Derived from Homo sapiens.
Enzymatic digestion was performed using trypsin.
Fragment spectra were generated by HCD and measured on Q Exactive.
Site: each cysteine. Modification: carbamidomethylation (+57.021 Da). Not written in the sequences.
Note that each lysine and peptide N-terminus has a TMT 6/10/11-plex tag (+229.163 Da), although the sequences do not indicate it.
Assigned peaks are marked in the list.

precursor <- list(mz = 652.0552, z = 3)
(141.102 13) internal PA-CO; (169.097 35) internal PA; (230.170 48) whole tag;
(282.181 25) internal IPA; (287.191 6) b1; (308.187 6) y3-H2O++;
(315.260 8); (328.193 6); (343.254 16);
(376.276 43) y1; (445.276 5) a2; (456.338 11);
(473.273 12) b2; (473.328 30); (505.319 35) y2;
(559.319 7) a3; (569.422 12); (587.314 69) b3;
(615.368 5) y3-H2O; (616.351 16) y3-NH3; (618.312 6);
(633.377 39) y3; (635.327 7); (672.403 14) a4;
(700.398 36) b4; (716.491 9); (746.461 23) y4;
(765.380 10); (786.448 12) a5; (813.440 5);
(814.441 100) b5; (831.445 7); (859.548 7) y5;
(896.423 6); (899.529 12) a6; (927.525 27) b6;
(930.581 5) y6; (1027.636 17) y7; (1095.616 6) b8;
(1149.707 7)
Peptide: GWNINIPALLQEK - very high, 99%
Elemental formula: C85[13C]8H150N20[15N]2O23
Calculated monoisotopic mass: 1953.1453 Da
Precursor mass error: -0.8 ppm
Cleavages seen: 12 of 12
Protein: WD repeat-containing protein 37 (WDR37, Q9Y2I8)
Protein positions: 482-494
Species: Homo sapiens
Measured neutral mass: 1953.144 Da
Termini: one end was not made by the enzyme
Order not shown by the fragments: none